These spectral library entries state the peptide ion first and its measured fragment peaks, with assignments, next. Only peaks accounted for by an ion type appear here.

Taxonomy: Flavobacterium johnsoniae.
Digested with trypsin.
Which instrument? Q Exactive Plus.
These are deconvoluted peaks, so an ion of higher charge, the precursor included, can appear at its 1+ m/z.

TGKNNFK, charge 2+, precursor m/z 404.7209
74.0607	167	a_1
84.0813	941	Imm-K-NH3
120.0809	693	Imm-F
129.1023	999	y_1-H2O
130.0862	566	y_1-NH3
147.1127	638	y_1
277.1540	155	y_2-NH3
294.1810	454	y_2
515.2605	86	b_5
707.3854	451	y_6
Est. probability: 0.95